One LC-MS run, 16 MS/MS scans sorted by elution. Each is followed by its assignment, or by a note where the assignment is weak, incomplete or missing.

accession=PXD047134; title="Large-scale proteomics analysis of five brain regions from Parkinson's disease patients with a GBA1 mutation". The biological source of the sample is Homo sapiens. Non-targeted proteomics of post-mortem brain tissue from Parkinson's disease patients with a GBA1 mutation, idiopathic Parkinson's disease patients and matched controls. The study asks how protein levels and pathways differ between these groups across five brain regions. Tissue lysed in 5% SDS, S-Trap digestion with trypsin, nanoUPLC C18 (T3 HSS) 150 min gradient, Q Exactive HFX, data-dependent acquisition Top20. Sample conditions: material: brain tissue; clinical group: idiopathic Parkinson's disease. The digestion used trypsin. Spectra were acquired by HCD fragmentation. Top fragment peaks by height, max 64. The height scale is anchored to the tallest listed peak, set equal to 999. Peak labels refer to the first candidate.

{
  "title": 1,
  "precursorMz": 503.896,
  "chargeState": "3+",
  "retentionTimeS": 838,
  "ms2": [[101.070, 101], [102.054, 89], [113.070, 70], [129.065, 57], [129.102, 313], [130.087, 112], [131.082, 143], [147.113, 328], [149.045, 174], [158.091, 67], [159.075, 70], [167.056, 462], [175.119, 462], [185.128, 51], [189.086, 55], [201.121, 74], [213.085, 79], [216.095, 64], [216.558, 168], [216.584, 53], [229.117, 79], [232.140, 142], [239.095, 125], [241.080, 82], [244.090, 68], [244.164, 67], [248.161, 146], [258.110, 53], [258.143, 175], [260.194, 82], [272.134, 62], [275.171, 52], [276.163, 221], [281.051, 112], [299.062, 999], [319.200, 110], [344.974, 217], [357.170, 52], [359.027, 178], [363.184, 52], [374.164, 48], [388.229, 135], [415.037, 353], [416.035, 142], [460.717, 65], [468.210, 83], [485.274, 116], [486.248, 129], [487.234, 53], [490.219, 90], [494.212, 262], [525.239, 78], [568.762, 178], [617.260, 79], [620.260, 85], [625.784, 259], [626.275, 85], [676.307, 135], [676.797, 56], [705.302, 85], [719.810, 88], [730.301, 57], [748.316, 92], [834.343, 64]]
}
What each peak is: {"102.054": "Imm-E", "129.102": "y1-H2O", "130.087": "y1-NH3", "131.082": "a2", "147.113": "y1", "159.075": "b2", "258.143": "y2-H2O", "363.184": "y3", "374.164": "b4", "460.717": "y8^2", "525.239": "y9^2", "568.762": "y10^2", "617.260": "y11-NH3^2", "625.784": "y11^2", "676.307": "y12^2", "719.810": "y13^2"}
Proposed peptide: ASTNSETNRGESEK
Certainty: near certain
Bonds covered: 8 of 13
Source protein: Myelin basic protein (MBP, P02686)
Location: 15-28
Observed mass: 1508.666 Da

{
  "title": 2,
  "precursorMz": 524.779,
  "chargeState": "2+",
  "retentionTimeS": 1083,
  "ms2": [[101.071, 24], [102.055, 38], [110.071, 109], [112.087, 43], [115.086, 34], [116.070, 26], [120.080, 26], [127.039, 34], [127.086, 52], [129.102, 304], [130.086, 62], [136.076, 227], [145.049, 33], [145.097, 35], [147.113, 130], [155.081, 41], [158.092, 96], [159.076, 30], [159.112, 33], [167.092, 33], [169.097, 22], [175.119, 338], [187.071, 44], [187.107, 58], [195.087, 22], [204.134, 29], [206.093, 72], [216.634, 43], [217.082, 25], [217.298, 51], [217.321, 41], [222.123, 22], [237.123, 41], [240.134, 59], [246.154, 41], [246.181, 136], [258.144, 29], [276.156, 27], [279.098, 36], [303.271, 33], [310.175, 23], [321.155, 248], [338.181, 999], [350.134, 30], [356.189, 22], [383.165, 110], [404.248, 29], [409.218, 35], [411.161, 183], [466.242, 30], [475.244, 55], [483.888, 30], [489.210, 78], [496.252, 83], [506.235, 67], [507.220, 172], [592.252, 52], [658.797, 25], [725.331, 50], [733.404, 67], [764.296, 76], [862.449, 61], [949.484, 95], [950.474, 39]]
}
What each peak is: {"102.055": "Imm-E", "129.102": "y1-H2O", "130.086": "y1-NH3", "147.113": "y1", "159.112": "a2", "169.097": "b2-H2O", "187.107": "b2", "258.144": "y2-H2O", "276.156": "y2", "404.248": "y3", "466.242": "y8-H2O^2", "475.244": "y8^2", "733.404": "y6", "862.449": "y7", "949.484": "y8"}
Proposed peptide: VSETEVKEK
Certainty: very likely
Bonds covered: 6 of 8
Source protein: Microtubule-associated protein 2 (MAP2, P11137)
Location: 1105-1113
Observed mass: 1047.543 Da

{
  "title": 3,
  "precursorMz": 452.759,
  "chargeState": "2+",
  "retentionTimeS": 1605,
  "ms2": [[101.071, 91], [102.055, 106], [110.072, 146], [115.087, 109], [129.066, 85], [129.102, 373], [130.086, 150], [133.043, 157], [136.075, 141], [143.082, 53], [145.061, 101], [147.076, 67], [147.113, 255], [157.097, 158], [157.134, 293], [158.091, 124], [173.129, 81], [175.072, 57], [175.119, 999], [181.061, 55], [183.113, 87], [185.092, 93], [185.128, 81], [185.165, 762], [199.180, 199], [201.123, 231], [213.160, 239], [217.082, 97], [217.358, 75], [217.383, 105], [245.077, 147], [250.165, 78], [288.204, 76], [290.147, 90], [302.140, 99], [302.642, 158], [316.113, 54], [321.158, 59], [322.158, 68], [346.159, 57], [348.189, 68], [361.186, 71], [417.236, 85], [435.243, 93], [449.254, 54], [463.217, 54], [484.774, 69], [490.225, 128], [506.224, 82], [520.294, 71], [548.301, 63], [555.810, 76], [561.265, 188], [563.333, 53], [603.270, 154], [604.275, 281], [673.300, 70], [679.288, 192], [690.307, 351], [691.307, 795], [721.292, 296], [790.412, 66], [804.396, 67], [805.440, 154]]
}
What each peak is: {"101.071": "Imm-Q", "129.102": "a2", "130.086": "y1-NH3", "147.113": "y1", "157.097": "b2", "201.123": "y2-NH3", "548.301": "y5", "805.440": "y8"}
Proposed peptide: VGSLQTTAK
Certainty: very likely
Bonds covered: 4 of 8
Source protein: Leucine-rich repeat-containing protein 7 (LRRC7, Q96NW7)
Location: 706-714
Observed mass: 903.503 Da
Further peaks fit a co-eluting peptide: ALC[Carbamidomethyl]AEADR (2+, m/z 453.21): y1 175.119, b2 185.128, y2 290.147, y3 361.186, y4 490.225, y5 561.265, y6 721.292

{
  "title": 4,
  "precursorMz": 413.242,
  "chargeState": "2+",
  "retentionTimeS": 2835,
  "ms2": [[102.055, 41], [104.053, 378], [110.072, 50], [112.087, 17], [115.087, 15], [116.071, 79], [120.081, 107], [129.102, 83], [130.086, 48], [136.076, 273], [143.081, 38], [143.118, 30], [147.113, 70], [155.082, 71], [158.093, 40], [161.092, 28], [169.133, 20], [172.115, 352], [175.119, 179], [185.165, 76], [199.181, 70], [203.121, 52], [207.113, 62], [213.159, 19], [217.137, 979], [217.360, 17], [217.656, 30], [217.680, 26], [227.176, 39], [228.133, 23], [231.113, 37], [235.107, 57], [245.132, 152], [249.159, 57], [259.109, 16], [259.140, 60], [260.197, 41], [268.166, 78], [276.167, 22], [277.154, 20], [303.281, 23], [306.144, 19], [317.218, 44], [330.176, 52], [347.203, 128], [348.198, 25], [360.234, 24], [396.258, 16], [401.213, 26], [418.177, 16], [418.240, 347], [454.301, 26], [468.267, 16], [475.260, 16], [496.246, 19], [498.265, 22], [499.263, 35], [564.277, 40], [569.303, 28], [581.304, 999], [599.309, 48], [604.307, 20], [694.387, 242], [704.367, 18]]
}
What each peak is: {"104.053": "Imm-M", "110.072": "Imm-H", "112.087": "Imm-R-NH3", "158.093": "y1-NH3", "175.119": "y1", "199.181": "a2", "227.176": "b2", "468.267": "y4", "599.309": "y5"}
Proposed peptide: LLMVHGR
Certainty: very likely
Bonds covered: 3 of 6
Observed mass: 824.469 Da

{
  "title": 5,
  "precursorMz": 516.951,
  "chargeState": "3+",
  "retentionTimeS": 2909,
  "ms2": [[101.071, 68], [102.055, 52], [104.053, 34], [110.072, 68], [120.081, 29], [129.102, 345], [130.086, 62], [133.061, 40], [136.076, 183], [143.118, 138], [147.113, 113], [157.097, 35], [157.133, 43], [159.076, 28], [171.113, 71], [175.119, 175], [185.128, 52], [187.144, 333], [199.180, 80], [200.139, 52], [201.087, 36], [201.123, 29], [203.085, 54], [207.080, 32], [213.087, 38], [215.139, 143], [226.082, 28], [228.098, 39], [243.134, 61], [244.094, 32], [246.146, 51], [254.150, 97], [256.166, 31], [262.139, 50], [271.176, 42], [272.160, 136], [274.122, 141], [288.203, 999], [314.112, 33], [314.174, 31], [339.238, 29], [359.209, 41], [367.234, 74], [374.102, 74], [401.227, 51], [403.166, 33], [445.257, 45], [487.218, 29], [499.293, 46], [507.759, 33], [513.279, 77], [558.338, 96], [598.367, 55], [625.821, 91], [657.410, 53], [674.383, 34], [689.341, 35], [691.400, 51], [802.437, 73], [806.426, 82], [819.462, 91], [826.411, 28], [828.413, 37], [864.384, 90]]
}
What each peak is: {"101.071": "Imm-Q", "102.055": "Imm-E", "110.072": "Imm-H", "129.102": "y1-H2O", "130.086": "y1-NH3", "143.118": "a2", "147.113": "y1", "171.113": "b2", "262.139": "y2", "625.821": "y11^2", "689.341": "y6", "826.411": "y7"}
Proposed peptide: VAKPDLVHQEAVDK
Certainty: very likely
Bonds covered: 6 of 13
Source protein: Microtubule-associated protein 2 (MAP2, P11137)
Location: 1114-1127
Observed mass: 1547.831 Da

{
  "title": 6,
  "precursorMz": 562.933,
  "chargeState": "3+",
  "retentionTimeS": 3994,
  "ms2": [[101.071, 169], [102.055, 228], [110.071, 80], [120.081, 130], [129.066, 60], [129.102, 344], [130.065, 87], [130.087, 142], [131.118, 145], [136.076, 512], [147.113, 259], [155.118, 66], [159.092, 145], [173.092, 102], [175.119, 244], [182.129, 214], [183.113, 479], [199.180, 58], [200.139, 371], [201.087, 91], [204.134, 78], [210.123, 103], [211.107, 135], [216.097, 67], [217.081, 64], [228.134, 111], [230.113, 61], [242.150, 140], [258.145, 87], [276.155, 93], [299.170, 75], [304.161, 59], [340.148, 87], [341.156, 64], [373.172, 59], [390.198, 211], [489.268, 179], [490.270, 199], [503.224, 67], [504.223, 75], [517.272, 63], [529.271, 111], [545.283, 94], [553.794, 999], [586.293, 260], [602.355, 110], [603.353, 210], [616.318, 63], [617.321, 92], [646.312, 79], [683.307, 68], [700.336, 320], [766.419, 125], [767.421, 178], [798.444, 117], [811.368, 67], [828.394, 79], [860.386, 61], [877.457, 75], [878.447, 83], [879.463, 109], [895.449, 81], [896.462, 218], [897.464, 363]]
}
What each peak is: {"101.071": "Imm-Q", "102.055": "Imm-E", "159.092": "Imm-W", "175.119": "y1", "242.150": "b2", "299.170": "b3", "304.161": "y2", "529.271": "y4", "586.293": "y5", "683.307": "y6-NH3", "700.336": "y6", "811.368": "y7-NH3", "828.394": "y7"}
Proposed peptide: LQGASWDTQNGPQER
Certainty: near certain
Bonds covered: 8 of 14
Source protein: Membrane protein MLC1 (MLC1, Q15049)
Location: 335-349
Observed mass: 1685.777 Da

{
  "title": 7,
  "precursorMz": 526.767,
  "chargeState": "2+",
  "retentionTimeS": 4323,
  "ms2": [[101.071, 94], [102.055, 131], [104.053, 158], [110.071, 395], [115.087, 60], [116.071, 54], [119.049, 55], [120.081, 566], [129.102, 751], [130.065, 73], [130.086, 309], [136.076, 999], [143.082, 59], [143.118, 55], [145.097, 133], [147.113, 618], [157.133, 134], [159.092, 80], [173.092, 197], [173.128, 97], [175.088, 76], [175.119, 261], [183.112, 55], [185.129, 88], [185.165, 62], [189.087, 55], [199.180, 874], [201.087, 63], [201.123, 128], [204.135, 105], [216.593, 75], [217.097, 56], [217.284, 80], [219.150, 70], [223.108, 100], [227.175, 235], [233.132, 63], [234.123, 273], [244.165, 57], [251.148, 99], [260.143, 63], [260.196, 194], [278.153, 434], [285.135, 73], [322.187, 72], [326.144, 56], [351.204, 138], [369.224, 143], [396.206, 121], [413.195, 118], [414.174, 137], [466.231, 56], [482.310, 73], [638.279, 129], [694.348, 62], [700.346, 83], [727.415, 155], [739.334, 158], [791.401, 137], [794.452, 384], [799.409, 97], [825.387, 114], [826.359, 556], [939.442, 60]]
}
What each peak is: {"120.081": "Imm-F", "129.102": "y1-H2O", "130.086": "y1-NH3", "147.113": "y1", "199.180": "a2", "204.135": "y2", "227.175": "b2", "351.204": "y3", "466.231": "y4", "638.279": "y6", "739.334": "y7", "826.359": "y8", "939.442": "y9"}
Proposed peptide: LLSTGDDFGK
Certainty: near certain
Bonds covered: 8 of 9
Source protein: Echinoderm microtubule-associated protein-like 1 (EML1, O00423)
Location: 753-762
Observed mass: 1051.519 Da

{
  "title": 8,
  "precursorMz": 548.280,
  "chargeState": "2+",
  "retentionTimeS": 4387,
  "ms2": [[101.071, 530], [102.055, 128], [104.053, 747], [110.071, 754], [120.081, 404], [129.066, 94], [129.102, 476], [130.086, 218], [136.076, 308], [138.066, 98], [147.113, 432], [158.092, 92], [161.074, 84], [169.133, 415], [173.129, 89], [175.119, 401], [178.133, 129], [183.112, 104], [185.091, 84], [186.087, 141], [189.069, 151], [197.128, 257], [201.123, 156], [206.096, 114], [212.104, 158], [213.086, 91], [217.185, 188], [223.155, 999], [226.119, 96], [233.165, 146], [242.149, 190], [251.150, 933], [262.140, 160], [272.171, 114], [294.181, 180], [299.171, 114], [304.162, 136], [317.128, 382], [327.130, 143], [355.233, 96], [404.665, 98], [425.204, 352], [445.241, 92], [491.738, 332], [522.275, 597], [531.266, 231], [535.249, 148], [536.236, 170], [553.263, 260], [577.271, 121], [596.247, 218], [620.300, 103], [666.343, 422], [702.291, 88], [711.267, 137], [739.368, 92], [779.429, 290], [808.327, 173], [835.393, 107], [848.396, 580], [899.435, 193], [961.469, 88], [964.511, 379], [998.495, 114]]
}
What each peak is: {"101.071": "Imm-Q", "104.053": "Imm-M", "129.102": "y1-H2O", "130.086": "y1-NH3", "136.076": "Imm-Y", "147.113": "y1", "161.074": "a2", "189.069": "b2", "262.140": "y2", "299.171": "int(GQI)", "317.128": "b3", "355.233": "int(QII)", "425.204": "y3", "445.241": "y7-H2O^2", "535.249": "y4-H2O", "536.236": "y4-NH3", "553.263": "y4", "666.343": "y5", "779.429": "y6", "964.511": "y8"}
Proposed peptide: MGQIIQYDK
Certainty: near certain
Bonds covered: 8 of 8
Source protein: Probable E3 ubiquitin-protein ligase HERC4 (HERC4, Q5GLZ8)
Location: 607-615
Observed mass: 1094.545 Da

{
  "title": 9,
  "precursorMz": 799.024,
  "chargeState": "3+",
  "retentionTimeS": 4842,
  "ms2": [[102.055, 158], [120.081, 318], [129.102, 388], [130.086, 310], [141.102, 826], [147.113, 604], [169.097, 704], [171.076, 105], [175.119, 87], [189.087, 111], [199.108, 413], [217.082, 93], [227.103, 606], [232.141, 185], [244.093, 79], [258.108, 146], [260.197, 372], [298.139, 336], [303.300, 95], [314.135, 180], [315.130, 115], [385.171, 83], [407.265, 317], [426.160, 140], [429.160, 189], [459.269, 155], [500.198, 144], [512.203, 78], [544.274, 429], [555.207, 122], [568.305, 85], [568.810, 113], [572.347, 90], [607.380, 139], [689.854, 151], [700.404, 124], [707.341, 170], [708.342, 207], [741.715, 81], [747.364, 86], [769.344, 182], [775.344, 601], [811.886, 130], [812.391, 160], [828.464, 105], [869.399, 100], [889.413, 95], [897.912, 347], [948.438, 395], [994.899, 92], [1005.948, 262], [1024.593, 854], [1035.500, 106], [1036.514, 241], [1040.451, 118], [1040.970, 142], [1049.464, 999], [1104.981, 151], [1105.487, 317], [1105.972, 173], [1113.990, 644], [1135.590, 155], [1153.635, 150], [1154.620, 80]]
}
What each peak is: {"102.055": "Imm-E", "120.081": "Imm-F", "129.102": "y1-H2O", "130.086": "y1-NH3", "141.102": "a2", "147.113": "y1", "169.097": "b2", "189.087": "int(ES-CO)", "199.108": "int(PE-CO)", "217.082": "int(ES)", "227.103": "int(PE)", "244.093": "int(DQ)", "258.108": "int(QE)", "260.197": "y2", "298.139": "b3", "314.135": "int(PES)", "385.171": "b4", "407.265": "y3", "429.160": "int(PESD)", "500.198": "b5", "568.305": "y9^2", "568.810": "y9^2 isotope", "607.380": "y5", "689.854": "y11^2", "747.364": "y12^2", "775.344": "y20^3", "811.886": "y13^2", "812.391": "y13^2 isotope", "869.399": "y14^2", "897.912": "y15^2", "948.438": "y16^2", "994.899": "b18^2", "1005.948": "y17^2", "1040.451": "y18-H2O^2", "1049.464": "y18^2", "1104.981": "y19-H2O^2", "1105.487": "y19-H2O^2 isotope", "1113.990": "y19^2"}
Proposed peptide: APESDTGDEDQDQERDTVFLK
Certainty: near certain
Bonds covered: 15 of 20
Source protein: Band 4.1-like protein 1 (EPB41L1, Q9H4G0)
Location: 575-595
Observed mass: 2394.050 Da

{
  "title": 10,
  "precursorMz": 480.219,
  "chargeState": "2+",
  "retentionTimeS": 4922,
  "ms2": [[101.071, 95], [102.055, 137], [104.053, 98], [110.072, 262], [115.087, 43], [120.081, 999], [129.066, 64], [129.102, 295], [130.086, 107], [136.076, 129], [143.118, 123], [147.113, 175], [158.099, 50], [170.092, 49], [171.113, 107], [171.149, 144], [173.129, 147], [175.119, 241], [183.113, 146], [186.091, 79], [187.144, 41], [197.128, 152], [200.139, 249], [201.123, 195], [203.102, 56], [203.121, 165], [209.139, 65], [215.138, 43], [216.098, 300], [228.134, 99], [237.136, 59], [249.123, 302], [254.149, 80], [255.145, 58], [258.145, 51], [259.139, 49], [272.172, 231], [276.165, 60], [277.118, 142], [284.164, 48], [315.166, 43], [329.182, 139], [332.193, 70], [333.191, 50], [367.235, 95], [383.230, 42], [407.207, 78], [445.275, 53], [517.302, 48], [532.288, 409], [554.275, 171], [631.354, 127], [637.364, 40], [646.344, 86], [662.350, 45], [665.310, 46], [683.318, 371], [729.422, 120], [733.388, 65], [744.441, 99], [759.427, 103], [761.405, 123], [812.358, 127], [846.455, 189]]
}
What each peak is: {"102.055": "Imm-E", "104.053": "Imm-M", "120.081": "Imm-F", "175.119": "y1", "249.123": "a2", "259.139": "y2-NH3", "276.165": "y2", "277.118": "b2", "407.207": "y3", "554.275": "y4", "665.310": "y5-H2O", "683.318": "y5", "812.358": "y6"}
Proposed peptide: FEEFMTR
Certainty: near certain
Bonds covered: 6 of 6
Source protein: Neurofibromin (NF1, P21359)
Location: 1569-1575
Observed mass: 958.423 Da

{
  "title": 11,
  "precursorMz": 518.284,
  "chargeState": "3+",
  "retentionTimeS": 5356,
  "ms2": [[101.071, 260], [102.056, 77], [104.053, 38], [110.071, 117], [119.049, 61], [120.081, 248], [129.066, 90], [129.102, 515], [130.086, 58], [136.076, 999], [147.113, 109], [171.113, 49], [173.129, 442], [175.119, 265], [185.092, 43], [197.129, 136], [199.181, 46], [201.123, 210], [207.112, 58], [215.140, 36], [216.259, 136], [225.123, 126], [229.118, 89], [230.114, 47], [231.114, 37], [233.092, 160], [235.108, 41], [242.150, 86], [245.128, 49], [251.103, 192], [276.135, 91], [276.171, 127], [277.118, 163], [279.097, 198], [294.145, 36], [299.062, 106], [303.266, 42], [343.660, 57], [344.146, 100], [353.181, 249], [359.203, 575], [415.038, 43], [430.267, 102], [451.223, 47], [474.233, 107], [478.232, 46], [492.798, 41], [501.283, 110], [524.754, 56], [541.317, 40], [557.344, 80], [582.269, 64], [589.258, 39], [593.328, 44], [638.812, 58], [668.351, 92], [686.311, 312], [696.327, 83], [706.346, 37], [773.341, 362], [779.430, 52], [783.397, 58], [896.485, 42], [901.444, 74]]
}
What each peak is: {"101.071": "Imm-Q", "102.056": "Imm-E", "110.071": "Imm-H", "129.102": "y1-H2O", "130.086": "y1-NH3", "147.113": "y1", "173.129": "a2", "201.123": "b2", "430.267": "y4", "668.351": "y12-NH3^2", "783.397": "y7", "896.485": "y8"}
Proposed peptide: SLQQTVLSHEPSVK
Certainty: very likely
Bonds covered: 5 of 13
Source protein: Nesprin-1 (SYNE1, Q8NF91)
Location: 3861-3874
Observed mass: 1551.830 Da
Further peaks fit a co-eluting peptide: YDLDFKSPDDPSR (3+, m/z 518.91): y1 175.119, b2 279.097, y3 359.203, y4 474.233, y5 589.258, y6 686.311, y7 773.341, y8 901.444

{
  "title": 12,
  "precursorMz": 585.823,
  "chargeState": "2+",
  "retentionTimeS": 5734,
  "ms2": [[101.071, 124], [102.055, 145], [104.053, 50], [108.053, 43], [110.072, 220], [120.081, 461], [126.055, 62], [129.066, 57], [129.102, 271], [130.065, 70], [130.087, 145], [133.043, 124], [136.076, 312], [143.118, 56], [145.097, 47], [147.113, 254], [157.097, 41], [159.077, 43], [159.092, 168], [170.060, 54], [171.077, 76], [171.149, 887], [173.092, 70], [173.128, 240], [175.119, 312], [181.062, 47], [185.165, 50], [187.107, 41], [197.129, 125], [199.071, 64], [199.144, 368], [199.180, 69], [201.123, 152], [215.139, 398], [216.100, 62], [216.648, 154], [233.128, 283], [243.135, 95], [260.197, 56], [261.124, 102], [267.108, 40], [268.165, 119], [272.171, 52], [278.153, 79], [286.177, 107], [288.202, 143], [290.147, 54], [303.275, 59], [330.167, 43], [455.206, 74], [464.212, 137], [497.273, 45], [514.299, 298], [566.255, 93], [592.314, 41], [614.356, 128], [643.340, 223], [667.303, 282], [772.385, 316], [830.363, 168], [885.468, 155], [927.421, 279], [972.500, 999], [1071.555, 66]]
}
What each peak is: {"102.055": "Imm-E", "171.149": "a2", "175.119": "y1", "199.144": "b2", "268.165": "b3-H2O", "286.177": "b3", "288.202": "y2", "330.167": "int(SLE)", "497.273": "y4-NH3", "514.299": "y4", "643.340": "y5", "772.385": "y6", "885.468": "y7", "972.500": "y8"}
Proposed peptide: VVSLEEPELR
Certainty: near certain
Bonds covered: 7 of 9
Source protein: NT-3 growth factor receptor (NTRK3, Q16288)
Location: 307-316
Observed mass: 1169.631 Da

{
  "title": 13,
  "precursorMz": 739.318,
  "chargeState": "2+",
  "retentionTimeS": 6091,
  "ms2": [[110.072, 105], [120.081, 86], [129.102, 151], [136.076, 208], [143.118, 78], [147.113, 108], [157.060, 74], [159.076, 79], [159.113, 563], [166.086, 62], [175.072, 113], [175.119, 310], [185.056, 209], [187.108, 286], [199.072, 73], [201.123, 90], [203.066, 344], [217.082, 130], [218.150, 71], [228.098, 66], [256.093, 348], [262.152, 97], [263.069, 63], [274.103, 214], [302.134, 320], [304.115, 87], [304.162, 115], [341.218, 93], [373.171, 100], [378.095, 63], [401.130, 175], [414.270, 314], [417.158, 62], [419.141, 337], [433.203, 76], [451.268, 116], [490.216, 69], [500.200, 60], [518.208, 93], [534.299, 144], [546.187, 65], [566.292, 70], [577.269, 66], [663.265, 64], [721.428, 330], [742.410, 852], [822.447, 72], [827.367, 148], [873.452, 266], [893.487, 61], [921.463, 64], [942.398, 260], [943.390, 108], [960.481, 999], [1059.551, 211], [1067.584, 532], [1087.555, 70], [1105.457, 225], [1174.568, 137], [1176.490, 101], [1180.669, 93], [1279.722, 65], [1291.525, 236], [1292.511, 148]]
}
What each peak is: {"136.076": "Imm-Y", "159.113": "a2", "175.119": "y1", "187.108": "b2", "262.152": "y2", "302.134": "b3", "373.171": "b4", "577.269": "y4", "827.367": "y6", "942.398": "y7", "1105.457": "y8", "1176.490": "y9", "1291.525": "y10"}
Proposed peptide: SVDAYDSYWESR
Certainty: near certain
Bonds covered: 8 of 11
Source protein: Spermatogenesis-associated protein 2 (SPATA2, Q9UM82)
Location: 253-264
Observed mass: 1476.621 Da
Further peaks fit a co-eluting peptide: SDTDVSMPLVEER (2+, m/z 739.35): b2 203.066, b3 304.115, y2 304.162, b4 419.141, y3 433.203, b5 518.208, y6 742.410, y7 873.452, y8 960.481, y9 1059.551, y10 1174.568

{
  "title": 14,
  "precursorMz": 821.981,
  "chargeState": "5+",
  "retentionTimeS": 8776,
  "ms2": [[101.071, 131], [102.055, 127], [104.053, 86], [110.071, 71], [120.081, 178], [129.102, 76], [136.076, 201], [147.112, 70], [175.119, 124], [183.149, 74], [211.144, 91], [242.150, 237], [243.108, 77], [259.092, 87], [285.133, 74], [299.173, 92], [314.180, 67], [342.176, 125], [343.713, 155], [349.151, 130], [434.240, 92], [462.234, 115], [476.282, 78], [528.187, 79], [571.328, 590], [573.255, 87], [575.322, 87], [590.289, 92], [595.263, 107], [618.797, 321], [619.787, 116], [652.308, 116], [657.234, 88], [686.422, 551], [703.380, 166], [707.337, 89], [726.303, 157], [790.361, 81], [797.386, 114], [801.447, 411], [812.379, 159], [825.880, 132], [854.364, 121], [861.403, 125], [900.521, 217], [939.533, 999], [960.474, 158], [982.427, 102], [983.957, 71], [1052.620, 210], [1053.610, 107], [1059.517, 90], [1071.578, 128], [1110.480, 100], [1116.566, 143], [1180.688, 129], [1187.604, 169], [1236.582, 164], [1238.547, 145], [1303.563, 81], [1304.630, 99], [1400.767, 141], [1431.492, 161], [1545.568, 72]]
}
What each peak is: {"101.071": "Imm-Q", "104.053": "Imm-M", "110.071": "Imm-H", "120.081": "Imm-F", "136.076": "Imm-Y", "175.119": "y1", "595.263": "b5", "618.797": "y10^2", "726.303": "b6", "790.361": "y13^2", "825.880": "y14^2", "854.364": "b7", "861.403": "y15^2", "982.427": "b8", "983.957": "y17^2", "1110.480": "b9", "1236.582": "y10", "1238.547": "b10"}
Proposed peptide: RGSMYMQQQQPLLSTQDFNMAADIDPQNADVYHHR
Certainty: very likely
Bonds covered: 12 of 34
Source protein: Mitochondrial import receptor subunit TOM70 (TOMM70, O94826)
Location: 373-407
Observed mass: 4104.869 Da

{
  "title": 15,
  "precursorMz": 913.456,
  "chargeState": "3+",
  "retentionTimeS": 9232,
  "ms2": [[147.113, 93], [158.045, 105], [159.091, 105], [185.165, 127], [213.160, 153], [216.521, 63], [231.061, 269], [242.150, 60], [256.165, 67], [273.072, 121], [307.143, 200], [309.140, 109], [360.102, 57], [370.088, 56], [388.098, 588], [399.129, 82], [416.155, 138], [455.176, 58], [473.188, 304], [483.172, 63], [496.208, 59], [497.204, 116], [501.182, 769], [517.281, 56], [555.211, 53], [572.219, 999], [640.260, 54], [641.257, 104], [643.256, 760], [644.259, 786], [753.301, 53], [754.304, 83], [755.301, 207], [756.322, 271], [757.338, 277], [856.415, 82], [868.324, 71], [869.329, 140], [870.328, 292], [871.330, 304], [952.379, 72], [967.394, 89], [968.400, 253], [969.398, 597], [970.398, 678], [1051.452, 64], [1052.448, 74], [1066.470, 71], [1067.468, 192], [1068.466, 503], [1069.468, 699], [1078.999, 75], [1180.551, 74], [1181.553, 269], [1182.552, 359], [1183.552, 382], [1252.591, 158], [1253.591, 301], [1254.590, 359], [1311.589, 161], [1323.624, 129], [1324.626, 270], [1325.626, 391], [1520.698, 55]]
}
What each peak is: {"147.113": "y1", "185.165": "a2", "213.160": "b2", "517.281": "y4", "1078.999": "y19^2", "1254.590": "y22-H2O^2", "1520.698": "y13"}
Proposed peptide: VIIQQPTGLHMPMSMNELSNPC[Carbamidomethyl]LK
Certainty: toss-up
Observed mass: 2737.346 Da

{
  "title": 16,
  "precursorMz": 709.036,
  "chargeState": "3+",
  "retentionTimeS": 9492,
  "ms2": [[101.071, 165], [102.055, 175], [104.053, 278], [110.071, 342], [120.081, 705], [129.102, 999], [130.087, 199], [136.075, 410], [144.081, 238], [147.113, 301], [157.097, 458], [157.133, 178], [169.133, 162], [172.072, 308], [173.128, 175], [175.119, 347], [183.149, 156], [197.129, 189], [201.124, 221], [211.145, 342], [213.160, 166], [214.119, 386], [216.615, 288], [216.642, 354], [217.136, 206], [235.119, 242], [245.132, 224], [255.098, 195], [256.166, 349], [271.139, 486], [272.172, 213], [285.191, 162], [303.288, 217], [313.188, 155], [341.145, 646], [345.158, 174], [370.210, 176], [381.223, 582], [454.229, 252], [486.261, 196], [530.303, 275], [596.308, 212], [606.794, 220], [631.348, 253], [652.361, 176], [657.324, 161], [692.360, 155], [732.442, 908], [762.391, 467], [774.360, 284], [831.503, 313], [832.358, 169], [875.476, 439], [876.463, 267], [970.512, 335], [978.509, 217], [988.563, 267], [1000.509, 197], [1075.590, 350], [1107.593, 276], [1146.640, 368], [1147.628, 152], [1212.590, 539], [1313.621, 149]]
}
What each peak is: {"104.053": "Imm-M", "110.071": "Imm-H", "120.081": "Imm-F", "129.102": "a2", "130.087": "y1-NH3", "147.113": "y1", "157.097": "b2", "214.119": "int(VGG)", "256.166": "b3", "285.191": "a4", "313.188": "b4", "345.158": "int(GGVM)", "370.210": "b5", "381.223": "y3", "606.794": "y10^2", "657.324": "y11^2", "774.360": "y6", "1107.593": "b12-NH3", "1212.590": "y10", "1313.621": "y11"}
Proposed peptide: GVVGGVMIVTPNNIMFDPHK
Certainty: very likely
Bonds covered: 9 of 19
Source protein: Nuclear receptor coactivator 7 (NCOA7, Q8NI08)
Location: 234-253
Observed mass: 2124.086 Da
Further peaks fit a co-eluting peptide: GNVASLIMTGLQGR (2+, m/z 708.89): b2 172.072, y1 175.119, b3 271.139, y5 530.303, y6 631.348, y7 762.391, y8 875.476, y9 988.563, y10 1075.590